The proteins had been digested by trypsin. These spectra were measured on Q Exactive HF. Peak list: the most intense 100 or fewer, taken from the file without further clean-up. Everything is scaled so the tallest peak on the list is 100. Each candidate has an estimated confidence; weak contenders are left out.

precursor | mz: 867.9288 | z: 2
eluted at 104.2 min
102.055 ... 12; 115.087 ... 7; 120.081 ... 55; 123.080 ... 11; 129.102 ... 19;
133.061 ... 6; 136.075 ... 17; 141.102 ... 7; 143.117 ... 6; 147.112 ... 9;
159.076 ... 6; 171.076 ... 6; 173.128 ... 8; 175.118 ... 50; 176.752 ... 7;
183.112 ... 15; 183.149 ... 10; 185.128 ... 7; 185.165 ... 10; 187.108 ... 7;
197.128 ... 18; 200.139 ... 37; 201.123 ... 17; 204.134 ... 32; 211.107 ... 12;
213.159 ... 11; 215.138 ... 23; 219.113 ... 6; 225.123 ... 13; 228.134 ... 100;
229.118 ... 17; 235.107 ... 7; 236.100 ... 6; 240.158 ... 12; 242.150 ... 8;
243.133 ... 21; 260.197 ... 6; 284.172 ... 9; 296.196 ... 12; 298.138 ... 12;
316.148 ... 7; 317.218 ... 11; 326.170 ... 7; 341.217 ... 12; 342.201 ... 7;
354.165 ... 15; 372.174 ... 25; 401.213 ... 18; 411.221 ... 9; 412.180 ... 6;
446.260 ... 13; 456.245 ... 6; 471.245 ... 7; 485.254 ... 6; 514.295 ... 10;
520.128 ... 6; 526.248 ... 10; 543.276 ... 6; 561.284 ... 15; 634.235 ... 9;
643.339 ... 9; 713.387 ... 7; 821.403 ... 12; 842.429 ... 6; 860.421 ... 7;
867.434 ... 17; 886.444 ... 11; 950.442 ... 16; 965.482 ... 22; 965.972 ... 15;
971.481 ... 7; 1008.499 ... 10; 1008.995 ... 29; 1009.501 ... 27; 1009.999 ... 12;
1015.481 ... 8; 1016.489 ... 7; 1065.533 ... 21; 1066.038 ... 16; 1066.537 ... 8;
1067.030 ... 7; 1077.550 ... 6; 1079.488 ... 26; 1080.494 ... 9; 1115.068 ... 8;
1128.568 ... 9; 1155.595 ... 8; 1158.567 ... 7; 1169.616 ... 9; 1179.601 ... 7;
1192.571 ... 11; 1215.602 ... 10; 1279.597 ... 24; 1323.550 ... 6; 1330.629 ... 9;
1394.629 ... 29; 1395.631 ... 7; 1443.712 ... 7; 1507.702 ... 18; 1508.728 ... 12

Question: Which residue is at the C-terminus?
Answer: K (lysine).

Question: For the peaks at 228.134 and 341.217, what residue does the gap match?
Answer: The peaks are 113.083 apart, matching leucine or isoleucine (L/I) with residue mass 113.084.

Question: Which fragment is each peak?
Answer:
y1 +K	147.11
y2 +G	204.13
y3 +L	317.22
y4 +E	446.26
y5 +D	561.28
y7 +M[Oxidation]L	821.40
y8 +E	950.44
y9 +E	1079.49
y10 +L	1192.57
y11 +S	1279.60
y12 +D	1394.63
y13 +L	1507.70
b2 +IN	228.13
b3 +L	341.22
b4 +D	456.25
b5 +S	543.28
y1-H2O	129.10
y2-NH3	187.11
y8-CH4SO	886.44
y10-CH4SO	1128.57
y11-CH4SO	1215.60
y12-CH4SO	1330.63
y13-CH4SO	1443.71
b2-NH3	211.11
b5-NH3	526.25
a2	200.14
internal LDS-H2O	298.14
internal LDS	316.15
internal LEE-H2O	354.17
internal LEE	372.17
internal LDEL	471.25
immonium E	102.06
y9 13C	1080.49
y12 13C	1395.63

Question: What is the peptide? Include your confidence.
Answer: INLDSLEEM[Oxidation]LDELGK, probability 0.99

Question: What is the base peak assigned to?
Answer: The ion observed at m/z 228.134 is b2. It represents the first 2 residues (IN), charge 1+.